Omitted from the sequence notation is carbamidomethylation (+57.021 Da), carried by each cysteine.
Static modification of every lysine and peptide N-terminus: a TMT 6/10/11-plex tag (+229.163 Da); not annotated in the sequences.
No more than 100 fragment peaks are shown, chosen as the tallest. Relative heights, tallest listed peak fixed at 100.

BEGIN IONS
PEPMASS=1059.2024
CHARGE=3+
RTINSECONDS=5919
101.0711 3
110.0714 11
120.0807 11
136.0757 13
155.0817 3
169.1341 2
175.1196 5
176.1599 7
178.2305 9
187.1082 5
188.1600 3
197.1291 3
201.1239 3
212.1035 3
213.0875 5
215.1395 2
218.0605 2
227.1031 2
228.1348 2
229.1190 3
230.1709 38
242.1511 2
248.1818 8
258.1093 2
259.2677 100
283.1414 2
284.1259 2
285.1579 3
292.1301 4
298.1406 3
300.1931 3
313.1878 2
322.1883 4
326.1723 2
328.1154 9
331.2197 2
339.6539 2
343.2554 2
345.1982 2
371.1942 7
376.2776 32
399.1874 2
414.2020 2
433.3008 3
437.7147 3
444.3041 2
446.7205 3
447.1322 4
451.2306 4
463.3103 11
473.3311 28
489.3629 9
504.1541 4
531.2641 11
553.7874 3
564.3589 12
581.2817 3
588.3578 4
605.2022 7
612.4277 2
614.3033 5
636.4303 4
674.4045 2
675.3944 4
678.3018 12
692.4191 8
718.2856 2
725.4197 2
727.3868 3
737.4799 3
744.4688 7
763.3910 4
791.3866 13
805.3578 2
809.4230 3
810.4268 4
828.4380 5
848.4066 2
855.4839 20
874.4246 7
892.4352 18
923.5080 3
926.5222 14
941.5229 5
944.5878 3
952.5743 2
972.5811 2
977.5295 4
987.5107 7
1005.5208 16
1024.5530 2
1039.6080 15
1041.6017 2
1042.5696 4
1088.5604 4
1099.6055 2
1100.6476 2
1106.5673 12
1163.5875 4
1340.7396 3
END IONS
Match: DADM[Oxidation]ITITGCGNDLIDSVLAYQTSK 0.99
PTMs: oxidation on M4
Calculated monoisotopic mass: 3174.5830 Da
Explained intensity: 46%
Bond coverage: 16 of 24
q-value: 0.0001
Protein match: Spore germination lipase LipC (lipC, P42969)
Residues: 71-95
Taxon: Bacillus subtilis
Neutral mass: 3174.585 Da
Order not fixed by the main ion series: A2-D3, C10-I15, D16-V18
Assignments:
101.0711 → Imm-Q
136.0757 → Imm-Y
230.1709 → cleaved tag
300.1931 → int. SVL
345.1982 → b1
376.2776 → y1
447.1322 → int. CGND
463.3103 → y2
531.2641 → b3
564.3589 → y3
614.3033 → b4-CH4SO
674.4045 → y4-H2O
675.3944 → y4-NH3
678.3018 → b4
692.4191 → y4
727.3868 → b5-CH4SO
763.3910 → a5
791.3866 → b5
828.4380 → b6-CH4SO
855.4839 → y5
874.4246 → b6-H2O
892.4352 → b6
926.5222 → y6
941.5229 → b7-CH4SO
977.5295 → a7
987.5107 → b7-H2O
1005.5208 → b7
1039.6080 → y7
1042.5696 → b8-CH4SO
1088.5604 → b8-H2O
1106.5673 → b8
1163.5875 → b9
1340.7396 → y10

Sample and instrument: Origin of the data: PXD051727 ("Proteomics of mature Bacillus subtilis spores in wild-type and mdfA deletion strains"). The sample material stems from Bacillus subtilis PY79. Sample conditions: strain: PY79; material: mature spores; extract: high pH reversed-phase peptide fraction; fraction: 4. Protein cleavage by trypsin. These spectra were measured on Orbitrap Fusion.